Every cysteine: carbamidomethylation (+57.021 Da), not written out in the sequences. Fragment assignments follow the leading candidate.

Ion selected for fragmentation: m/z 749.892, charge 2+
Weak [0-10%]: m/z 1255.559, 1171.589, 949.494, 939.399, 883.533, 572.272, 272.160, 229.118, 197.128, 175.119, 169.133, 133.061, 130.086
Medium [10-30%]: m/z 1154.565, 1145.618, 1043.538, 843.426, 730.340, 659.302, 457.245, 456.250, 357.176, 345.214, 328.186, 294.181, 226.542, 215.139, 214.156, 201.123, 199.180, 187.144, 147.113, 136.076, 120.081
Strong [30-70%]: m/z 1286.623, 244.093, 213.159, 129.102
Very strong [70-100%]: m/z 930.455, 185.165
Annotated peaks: 147.113 (y1 +K) | 294.181 (y2 +F) | 457.245 (y3 +Y) | 572.272 (y4 +D) | 659.302 (y5 +S) | 730.340 (y6 +A) | 843.426 (y7 +L) | 930.455 (y8 +S) | 1043.538 (y9 +I) | 1171.589 (y10 +Q) | 1286.623 (y11 +D) | 213.159 (b2 +VI) | 328.186 (b3 +D) | 129.102 (y1-H2O) | 130.086 (y1-NH3) | 1154.565 (y10-NH3) | 185.165 (a2) | 201.123 (IS internal) | 229.118 (ID internal) | 244.093 (DQ internal) | 272.160 (SLA internal) | 357.176 (IDQ internal) | 120.081 (F immonium) | 136.076 (Y immonium)
Candidate: VIDQISLASDYFK (confident)
Elemental formula: C69H107N15O22 | Calculated mass: 1497.7715 Da | Backbone bonds with an ion: 11 of 12 | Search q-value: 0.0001 | Protein: Glycosyl hydrolase-like 10 domain-containing protein (Ferpe_1019, H9UC85) | Protein's organism: Fervidobacterium pennivorans | Measured neutral mass: 1497.769 Da | Order not shown by the fragments: V1-I2

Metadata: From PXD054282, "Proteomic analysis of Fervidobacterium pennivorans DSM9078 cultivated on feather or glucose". The sample originates from Fervidobacterium pennivorans DSM 9078. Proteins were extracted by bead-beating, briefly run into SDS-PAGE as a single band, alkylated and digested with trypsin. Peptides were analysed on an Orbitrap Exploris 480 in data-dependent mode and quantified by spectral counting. Conditions of this sample: strain: DSM 9078; genome: CP003260. Digest: trypsin. Instrument used: Orbitrap Exploris 480.